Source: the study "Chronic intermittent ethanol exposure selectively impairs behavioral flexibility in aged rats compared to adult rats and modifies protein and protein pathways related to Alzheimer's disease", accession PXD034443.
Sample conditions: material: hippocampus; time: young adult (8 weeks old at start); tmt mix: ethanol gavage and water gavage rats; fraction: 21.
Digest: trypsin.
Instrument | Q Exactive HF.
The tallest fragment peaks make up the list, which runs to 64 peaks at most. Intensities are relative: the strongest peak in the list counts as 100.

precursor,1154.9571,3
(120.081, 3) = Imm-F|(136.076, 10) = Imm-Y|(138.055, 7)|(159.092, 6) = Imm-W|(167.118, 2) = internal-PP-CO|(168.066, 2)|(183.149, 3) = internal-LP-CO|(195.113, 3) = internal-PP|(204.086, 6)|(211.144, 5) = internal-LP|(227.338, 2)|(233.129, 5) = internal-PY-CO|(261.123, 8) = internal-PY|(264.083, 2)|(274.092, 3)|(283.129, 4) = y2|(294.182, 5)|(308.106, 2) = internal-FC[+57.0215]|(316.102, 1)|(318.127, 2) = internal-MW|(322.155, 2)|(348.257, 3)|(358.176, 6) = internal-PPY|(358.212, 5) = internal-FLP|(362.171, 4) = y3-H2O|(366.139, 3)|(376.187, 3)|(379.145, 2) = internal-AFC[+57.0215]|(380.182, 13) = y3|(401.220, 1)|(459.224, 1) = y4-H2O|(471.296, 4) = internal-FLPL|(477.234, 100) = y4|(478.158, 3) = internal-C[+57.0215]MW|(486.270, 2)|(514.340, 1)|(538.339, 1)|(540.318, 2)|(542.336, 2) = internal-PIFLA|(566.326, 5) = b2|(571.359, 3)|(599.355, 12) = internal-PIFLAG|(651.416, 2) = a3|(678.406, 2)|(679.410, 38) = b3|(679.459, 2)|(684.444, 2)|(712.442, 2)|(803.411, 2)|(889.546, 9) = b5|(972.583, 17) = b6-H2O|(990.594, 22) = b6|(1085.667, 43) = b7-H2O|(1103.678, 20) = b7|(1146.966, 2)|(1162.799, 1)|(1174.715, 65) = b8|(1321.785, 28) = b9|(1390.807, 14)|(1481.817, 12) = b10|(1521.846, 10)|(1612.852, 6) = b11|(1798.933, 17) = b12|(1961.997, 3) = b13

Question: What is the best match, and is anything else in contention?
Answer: [+304.2071]-NFLPLTLAFC[+57.0215]MWYISLPIFLAGIPPYT
Reliability: secure
Competing matches: none

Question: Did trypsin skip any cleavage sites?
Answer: It has none.

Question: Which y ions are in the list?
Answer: y2, y3 and y4.

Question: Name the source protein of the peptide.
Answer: NADH-ubiquinone oxidoreductase chain 1 (Mt-nd1, P03889), residues 292 to 318 (shared; other genes: 1).

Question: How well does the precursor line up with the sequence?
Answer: The calculated m/z equals 1154.9572; accordingly, the error equals 0.0 ppm.